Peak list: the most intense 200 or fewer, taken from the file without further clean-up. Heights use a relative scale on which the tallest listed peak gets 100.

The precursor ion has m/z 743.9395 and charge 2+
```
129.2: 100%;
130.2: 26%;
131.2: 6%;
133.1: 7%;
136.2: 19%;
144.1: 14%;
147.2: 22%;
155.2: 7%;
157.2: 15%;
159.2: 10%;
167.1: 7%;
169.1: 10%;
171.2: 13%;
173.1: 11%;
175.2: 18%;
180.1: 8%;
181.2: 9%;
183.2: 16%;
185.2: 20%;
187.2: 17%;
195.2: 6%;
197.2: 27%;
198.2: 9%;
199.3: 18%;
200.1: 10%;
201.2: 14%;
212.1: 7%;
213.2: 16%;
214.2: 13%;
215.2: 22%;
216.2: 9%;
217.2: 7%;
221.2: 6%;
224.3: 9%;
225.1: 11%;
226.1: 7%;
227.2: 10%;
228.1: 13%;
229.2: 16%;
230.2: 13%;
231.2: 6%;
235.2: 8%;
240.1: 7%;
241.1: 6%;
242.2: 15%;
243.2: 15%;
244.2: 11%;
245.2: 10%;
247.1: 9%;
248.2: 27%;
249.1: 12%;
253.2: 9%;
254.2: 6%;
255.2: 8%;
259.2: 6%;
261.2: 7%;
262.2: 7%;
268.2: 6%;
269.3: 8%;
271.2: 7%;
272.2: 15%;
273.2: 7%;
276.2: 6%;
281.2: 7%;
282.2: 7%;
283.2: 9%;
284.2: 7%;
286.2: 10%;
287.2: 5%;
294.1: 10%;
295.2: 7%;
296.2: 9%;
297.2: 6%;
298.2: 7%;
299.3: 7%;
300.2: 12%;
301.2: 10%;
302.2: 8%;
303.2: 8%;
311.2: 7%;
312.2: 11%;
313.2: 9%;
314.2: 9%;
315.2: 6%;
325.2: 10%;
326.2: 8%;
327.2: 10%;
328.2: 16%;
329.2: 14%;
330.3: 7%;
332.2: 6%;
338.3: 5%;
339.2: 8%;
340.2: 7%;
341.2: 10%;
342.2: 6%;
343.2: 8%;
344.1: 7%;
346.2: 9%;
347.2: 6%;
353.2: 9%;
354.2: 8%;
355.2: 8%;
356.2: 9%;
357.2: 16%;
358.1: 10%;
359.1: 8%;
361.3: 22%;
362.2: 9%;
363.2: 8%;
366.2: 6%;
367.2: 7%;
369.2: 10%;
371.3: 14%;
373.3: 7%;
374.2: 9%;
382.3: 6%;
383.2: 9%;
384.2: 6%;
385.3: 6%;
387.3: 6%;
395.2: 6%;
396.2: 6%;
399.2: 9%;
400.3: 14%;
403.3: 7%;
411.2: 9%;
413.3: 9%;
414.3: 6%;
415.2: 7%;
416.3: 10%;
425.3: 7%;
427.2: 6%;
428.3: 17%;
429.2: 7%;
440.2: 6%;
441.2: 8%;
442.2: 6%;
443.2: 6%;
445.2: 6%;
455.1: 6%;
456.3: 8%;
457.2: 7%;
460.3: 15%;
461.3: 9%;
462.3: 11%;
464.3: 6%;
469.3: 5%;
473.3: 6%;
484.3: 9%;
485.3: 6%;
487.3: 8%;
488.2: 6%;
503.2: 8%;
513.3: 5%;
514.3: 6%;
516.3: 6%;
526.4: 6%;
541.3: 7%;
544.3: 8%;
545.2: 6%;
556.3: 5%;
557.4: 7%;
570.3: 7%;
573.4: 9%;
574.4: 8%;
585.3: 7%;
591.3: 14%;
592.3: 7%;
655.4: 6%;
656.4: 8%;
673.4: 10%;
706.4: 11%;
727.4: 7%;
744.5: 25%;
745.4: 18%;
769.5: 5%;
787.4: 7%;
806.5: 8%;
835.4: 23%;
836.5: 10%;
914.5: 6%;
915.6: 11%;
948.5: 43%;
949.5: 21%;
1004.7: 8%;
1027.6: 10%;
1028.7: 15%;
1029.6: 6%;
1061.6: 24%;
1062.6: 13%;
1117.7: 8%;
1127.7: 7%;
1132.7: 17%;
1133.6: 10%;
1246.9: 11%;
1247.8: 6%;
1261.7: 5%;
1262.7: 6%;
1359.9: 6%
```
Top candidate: KIEIEDSVLVLTK (prob. 99%)
Mods: none
Precursor error: -0.6 ppm
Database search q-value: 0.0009
Protein: Protein disulfide-isomerase (LOC551435, A0A7M7SQD3)
Species: Apis mellifera
Cleavage: one end was not made by the enzyme
Order not fixed by the main ion series: K1-I2, E5-V8
Fragment annotation: 129.2 -> y1-H2O, 147.2 -> y1, 224.3 -> b2-H2O, 225.1 -> b2-NH3, 242.2 -> b2, 248.2 -> y2, 353.2 -> b3-H2O, 361.3 -> y3, 371.3 -> b3, 460.3 -> y4, 484.3 -> b4, 573.4 -> y5, 914.5 -> b8, 1027.6 -> b9

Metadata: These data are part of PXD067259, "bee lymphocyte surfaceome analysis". Origin (species): Apis mellifera. Recorded for this sample: material: hemocytes; extract: cell-surface tryptic shaving peptides. The protease used was trypsin. Instrument: Orbitrap Exploris 240; fragmentation: HCD. Fragment m/z values are accurate only to about 0.5.